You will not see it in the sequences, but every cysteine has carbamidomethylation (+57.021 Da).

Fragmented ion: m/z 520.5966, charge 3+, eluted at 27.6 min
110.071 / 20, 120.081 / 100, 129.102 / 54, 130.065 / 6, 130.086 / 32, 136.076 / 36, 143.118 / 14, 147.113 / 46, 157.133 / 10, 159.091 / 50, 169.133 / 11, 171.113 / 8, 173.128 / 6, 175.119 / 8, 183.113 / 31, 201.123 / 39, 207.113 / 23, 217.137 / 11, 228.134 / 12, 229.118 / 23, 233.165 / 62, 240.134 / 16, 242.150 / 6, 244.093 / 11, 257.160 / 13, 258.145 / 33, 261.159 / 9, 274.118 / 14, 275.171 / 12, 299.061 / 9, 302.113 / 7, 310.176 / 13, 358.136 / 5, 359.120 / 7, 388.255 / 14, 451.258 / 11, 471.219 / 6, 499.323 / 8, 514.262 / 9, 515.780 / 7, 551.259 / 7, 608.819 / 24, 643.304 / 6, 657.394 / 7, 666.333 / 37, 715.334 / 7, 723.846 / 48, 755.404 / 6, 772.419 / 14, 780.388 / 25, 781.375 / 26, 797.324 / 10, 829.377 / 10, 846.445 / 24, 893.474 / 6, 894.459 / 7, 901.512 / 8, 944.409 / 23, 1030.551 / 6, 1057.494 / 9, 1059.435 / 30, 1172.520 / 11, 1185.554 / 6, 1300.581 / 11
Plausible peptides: {"LDDWELREDIQK": "very high"}
PTMs: none
Molecular formula: C68H106N18O24
Cleavages seen: 9 of 11
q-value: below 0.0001
Taxon: Aliivibrio salmonicida
Measured neutral mass: 1558.768 Da
Residues whose order the peaks leave open: L6-E8
Ions assigned:
- y1 +K, 147.113
- y2 +Q, 275.171
- y3 +I, 388.255
- y7, 901.512
- y7^2, 451.258
- y8 +E, 1030.551
- y8^2, 515.780
- y9^2 +W, 608.819
- y10^2 +D, 666.333
- y11^2 +D, 723.846
- b2 +LD, 229.118
- b8, 1057.494
- b9 +D, 1172.520
- b10^2 +I, 643.304
- y1-H2O, 129.102
- y1-NH3, 130.086
- y2-H2O, 257.160
- y2-NH3, 258.145
- y11-NH3^2, 715.334
- a2, 201.123
- parent^2, 780.388
- int(LRED), 514.262
- imm. W, 159.091

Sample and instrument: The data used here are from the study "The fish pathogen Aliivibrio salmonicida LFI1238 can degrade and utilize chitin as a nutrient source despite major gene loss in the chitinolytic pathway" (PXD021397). Derived from Aliivibrio salmonicida LFI1238. Peptides were generated by digestion with trypsin. Data were collected with HCD fragmentation on Q Exactive.